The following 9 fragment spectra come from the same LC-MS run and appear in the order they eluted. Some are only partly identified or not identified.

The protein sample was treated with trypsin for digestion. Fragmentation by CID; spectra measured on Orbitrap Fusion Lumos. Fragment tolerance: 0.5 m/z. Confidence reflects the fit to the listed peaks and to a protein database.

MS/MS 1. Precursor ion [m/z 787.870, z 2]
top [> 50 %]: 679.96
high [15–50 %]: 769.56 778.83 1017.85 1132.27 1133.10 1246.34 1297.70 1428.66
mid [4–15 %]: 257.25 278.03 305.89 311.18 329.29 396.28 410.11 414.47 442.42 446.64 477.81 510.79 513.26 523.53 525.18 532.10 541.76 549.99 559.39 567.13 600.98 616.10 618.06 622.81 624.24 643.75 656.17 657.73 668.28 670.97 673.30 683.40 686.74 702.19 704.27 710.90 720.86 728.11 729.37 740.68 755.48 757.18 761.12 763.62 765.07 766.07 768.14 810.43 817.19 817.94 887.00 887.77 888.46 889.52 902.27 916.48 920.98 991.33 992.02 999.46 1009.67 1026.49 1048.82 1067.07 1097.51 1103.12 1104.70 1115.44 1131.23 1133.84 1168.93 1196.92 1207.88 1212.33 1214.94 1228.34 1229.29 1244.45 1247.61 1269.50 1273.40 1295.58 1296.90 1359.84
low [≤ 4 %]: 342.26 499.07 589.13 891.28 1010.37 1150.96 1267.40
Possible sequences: no confident match

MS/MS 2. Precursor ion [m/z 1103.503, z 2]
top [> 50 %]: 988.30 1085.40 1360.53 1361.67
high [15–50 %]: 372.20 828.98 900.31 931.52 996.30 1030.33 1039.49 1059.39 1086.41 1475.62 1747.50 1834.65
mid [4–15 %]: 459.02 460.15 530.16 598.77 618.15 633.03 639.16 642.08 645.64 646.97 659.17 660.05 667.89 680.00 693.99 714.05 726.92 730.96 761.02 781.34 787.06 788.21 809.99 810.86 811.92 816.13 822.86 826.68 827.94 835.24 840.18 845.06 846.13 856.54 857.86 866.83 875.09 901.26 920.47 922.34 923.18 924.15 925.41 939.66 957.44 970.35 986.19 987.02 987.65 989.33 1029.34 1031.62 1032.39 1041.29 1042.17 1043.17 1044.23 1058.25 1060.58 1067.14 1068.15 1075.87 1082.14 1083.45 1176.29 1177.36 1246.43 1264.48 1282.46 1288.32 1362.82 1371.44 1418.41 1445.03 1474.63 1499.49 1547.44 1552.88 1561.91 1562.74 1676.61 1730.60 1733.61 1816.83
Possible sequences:
  DVEEGNSNPSFELQ[Deamidated]EASPQK	0.35
  DVEEGNSN[Deamidated]PSFELQEASPQK	0.25
  DVEEGNSNPSFELQEASPQK picked at isotope +1	0.15
  DVEEGN[Deamidated]SNPSFELQEASPQK	0.15
Peak assignments for the leading candidate: 372.20 (y3), 459.02 (y4), 659.17 (y6), 788.21 (y7), 1030.33 (y9), 1177.36 (y10), 1264.48 (y11), 1361.67 (y12), 1475.62 (y13), 1733.61 (y16), 996.30 (y18++), 845.06 (b8), 1029.34 (b10), 1176.29 (b11), 1418.41 (b13), 1547.44 (b14), 1747.50 (b16), 1834.65 (b17), 1246.43 (y11-H2O), 714.05 (b7-NH3), 924.15 (b9-H2O), 925.41 (b9-NH3), 1288.32 (b12-NH3), 1730.60 (b16-NH3), 530.16 (b5 or y5), 660.05 (y6 isotope), 1362.82 (y12 isotope)

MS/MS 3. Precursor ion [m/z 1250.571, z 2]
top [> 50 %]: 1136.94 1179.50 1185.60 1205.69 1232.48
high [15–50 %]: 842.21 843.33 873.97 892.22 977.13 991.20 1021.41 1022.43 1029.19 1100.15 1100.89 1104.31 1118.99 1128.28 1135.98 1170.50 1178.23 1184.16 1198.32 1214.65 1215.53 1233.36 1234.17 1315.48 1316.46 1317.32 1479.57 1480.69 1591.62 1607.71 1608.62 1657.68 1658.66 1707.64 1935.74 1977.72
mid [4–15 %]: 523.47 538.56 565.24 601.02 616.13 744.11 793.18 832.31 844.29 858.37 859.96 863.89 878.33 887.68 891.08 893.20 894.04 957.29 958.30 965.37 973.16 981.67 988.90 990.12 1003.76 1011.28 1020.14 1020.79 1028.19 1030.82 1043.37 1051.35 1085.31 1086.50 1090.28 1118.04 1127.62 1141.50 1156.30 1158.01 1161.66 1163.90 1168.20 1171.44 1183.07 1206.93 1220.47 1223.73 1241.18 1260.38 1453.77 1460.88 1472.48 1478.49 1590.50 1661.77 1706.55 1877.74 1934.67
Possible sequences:
  NIHEAC[Nethylmaleimide]VQ[Deamidated]YGTEADGYVNYVK picked at isotope +1	0.90
Peak assignments: 842.21 (y7), 957.29 (y8), 1028.19 (y9), 1315.48 (y12), 1478.49 (y13), 1607.71 (y14), 1706.55 (y15), 1934.67 (y16), 1136.94 (y19++), 565.24 (b5), 793.18 (b6), 892.22 (b7), 1021.41 (b8), 1184.16 (b9), 1657.68 (b14), 1877.74 (b16), 1011.28 (y9-NH3), 1590.50 (y14-NH3), 1156.30 (a9), 843.33 (y7 isotope), 893.20 (b7 isotope), 1316.46 (y12 isotope), 1658.66 (b14 isotope)

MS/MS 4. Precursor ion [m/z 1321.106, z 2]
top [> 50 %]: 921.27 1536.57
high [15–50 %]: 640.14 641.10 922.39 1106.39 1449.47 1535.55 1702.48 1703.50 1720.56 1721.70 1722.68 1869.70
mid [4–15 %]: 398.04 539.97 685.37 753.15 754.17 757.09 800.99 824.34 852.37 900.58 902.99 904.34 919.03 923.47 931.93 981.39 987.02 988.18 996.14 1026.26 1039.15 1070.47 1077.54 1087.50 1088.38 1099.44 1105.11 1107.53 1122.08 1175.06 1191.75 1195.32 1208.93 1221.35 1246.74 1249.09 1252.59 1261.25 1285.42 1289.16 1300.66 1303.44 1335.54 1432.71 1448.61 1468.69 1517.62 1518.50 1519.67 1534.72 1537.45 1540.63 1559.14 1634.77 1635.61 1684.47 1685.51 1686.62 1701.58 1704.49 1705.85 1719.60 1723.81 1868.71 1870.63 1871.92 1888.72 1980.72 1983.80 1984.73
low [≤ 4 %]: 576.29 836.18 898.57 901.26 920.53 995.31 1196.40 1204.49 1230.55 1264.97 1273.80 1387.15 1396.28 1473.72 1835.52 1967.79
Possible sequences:
  YAYMDQFSVSNNN[Deamidated]GQPAITQTYK	0.65
  YAYMDQFSVSNNNGQ[Deamidated]PAITQTYK	0.20
Peak assignments for the leading candidate: 640.14 (y5), 753.15 (y6), 824.34 (y7), 921.27 (y8), 1106.39 (y10), 1221.35 (y11), 1335.54 (y12), 1449.47 (y13), 1536.57 (y14), 1635.61 (y15), 1722.68 (y16), 1869.70 (y17), 398.04 (b3), 919.03 (b7), 1535.55 (b13), 1720.56 (b15), 1888.72 (b17), 904.34 (y8-NH3), 1980.72 (y18-NH3), 754.17 (b6-H2O), 901.26 (b7-H2O), 988.18 (b8-H2O), 1702.48 (b15-H2O), 1983.80 (b18-H2O), 1984.73 (b18-NH3), 641.10 (y5 isotope), 922.39 (y8 isotope), 1107.53 (y10 isotope), 1537.45 (y14 isotope), 1721.70 (b15 isotope), 1723.81 (y16 isotope)

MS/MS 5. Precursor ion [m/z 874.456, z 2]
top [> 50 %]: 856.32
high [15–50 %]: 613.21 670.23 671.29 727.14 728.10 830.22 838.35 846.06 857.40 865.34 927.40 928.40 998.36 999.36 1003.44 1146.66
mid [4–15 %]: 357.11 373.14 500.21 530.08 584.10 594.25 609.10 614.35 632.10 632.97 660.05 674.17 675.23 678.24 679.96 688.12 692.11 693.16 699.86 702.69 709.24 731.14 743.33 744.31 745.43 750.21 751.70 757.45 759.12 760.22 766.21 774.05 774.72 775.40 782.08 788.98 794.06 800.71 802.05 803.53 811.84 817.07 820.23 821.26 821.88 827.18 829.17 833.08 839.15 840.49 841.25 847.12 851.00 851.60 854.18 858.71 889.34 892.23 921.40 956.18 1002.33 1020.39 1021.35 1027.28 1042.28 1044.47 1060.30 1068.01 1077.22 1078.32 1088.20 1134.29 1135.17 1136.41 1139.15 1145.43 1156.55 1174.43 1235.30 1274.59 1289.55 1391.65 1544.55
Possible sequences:
  VASDTGAFASLGGPVLER picked at isotope +1	0.99
Peak assignments: 613.21 (y5), 670.23 (y6), 727.14 (y7), 840.49 (y8), 927.40 (y9), 998.36 (y10), 1145.43 (y11), 373.14 (b4), 820.23 (b9), 1020.39 (b11), 1134.29 (b13), 709.24 (y7-H2O), 584.10 (b7-H2O), 731.14 (b8-H2O), 889.34 (b10-H2O), 1002.33 (b11-H2O), 821.26 (b9 isotope)

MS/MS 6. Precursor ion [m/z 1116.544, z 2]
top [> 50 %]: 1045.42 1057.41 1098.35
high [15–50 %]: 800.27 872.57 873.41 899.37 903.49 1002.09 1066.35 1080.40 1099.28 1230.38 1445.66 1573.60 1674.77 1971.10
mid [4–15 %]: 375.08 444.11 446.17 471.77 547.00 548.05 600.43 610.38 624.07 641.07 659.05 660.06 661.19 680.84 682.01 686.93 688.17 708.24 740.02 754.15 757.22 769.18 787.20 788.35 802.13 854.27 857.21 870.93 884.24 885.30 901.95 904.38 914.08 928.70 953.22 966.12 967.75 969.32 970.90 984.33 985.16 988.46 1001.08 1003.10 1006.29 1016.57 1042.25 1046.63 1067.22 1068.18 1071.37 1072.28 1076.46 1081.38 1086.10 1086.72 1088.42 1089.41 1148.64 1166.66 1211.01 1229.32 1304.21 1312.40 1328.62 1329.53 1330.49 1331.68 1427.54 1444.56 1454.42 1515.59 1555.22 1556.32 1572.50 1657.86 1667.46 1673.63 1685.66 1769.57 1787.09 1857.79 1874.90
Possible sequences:
  SAAQSLTQN[Deamidated]TYYDQLTAIDK	0.90
Peak assignments: 375.08 (y3), 446.17 (y4), 547.00 (y5), 788.35 (y7), 903.49 (y8), 1066.35 (y9), 1229.32 (y10), 1330.49 (y11), 1445.66 (y12), 1573.60 (y13), 1674.77 (y14), 1874.90 (y16), 1002.09 (y17++), 1166.66 (b11), 1444.56 (b13), 1572.50 (b14), 1685.66 (b15), 1857.79 (b17), 1971.10 (b18), 1148.64 (b11-H2O), 1427.54 (b13-NH3), 904.38 (y8 isotope), 1067.22 (y9 isotope), 1331.68 (y11 isotope)

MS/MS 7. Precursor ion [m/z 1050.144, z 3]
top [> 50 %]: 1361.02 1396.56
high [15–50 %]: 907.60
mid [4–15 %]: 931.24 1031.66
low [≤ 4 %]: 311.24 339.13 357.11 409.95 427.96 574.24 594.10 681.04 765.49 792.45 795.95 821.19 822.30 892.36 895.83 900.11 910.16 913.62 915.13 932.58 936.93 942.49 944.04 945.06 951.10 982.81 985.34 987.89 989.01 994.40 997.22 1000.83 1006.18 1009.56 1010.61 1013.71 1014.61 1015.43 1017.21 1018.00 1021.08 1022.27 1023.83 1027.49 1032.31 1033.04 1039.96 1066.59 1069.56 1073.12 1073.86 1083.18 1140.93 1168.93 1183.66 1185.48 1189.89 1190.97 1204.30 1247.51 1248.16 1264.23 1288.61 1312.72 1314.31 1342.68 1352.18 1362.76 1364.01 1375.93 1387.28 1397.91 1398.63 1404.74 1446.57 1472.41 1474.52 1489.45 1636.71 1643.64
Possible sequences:
  EAGVAPEDVDYINAHGTSTFYNDLYETR picked at isotope +1	0.85
  something else	0.15
Peak assignments: 945.06 (y16++), 1083.18 (y18++), 1140.93 (y19++), 1247.51 (y21++), 1361.02 (y23++), 907.60 (y23+++), 1396.56 (y24++), 931.24 (y24+++), 1474.52 (y26++), 357.11 (b4), 892.36 (y7-H2O), 1387.28 (y24-H2O++)

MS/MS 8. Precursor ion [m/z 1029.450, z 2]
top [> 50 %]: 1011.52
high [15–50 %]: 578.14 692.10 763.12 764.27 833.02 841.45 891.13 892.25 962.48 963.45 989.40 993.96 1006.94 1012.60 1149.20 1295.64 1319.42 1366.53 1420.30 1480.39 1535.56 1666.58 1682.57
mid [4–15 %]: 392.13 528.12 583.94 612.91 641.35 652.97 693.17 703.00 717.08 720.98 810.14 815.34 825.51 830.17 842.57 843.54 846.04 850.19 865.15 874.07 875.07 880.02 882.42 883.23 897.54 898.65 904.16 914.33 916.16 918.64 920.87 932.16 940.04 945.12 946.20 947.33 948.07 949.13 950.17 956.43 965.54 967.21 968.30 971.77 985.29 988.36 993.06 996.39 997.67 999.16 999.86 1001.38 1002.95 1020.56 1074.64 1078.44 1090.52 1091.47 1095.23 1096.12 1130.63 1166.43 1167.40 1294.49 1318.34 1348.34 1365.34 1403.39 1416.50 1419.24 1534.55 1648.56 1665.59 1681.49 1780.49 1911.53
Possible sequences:
  EFVFDTC[Nethylmaleimide]QAQAN[Deamidated]WNMK	0.70
  EFVFDTC[Nethylmaleimide]QAQ[Deamidated]ANWNMK	0.10
  something else	0.20
Peak assignments for the leading candidate: 392.13 (y3), 578.14 (y4), 693.17 (y5), 764.27 (y6), 1091.47 (y9), 1319.42 (y10), 1535.56 (y12), 1682.57 (y13), 891.13 (y14++), 967.21 (b7), 1095.23 (b8), 1166.43 (b9), 1294.49 (b10), 1365.34 (b11), 1480.39 (b12), 1666.58 (b13), 1780.49 (b14), 1911.53 (b15), 1403.39 (y11-NH3), 1665.59 (y13-NH3), 1348.34 (b11-NH3), 1648.56 (b13-H2O), 1020.56 (prec-H2O++), 968.30 (b7 isotope), 1096.12 (b8 isotope)

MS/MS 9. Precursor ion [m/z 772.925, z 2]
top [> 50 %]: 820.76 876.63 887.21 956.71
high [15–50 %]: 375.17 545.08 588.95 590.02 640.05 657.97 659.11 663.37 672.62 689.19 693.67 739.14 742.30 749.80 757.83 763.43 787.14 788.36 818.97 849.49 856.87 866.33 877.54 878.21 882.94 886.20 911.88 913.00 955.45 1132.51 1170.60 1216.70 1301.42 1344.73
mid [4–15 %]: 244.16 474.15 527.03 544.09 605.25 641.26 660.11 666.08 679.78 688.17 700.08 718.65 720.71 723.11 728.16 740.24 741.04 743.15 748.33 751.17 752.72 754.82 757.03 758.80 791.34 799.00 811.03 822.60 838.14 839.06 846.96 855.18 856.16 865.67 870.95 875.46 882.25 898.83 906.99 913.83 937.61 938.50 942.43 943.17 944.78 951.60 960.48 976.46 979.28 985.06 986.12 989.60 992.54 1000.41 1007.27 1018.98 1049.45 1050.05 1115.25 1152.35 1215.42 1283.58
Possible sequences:
  SLGATDIVVVDVMPK picked at isotope +1	0.99
Peak assignments: 474.15 (y4), 588.95 (y5), 688.17 (y6), 787.14 (y7), 886.20 (y8), 1215.42 (y11), 545.08 (b6), 657.97 (b7), 757.03 (b8), 955.45 (b10), 527.03 (b6-H2O), 640.05 (b7-H2O), 739.14 (b8-H2O), 838.14 (b9-H2O), 763.43 (prec-H2O++)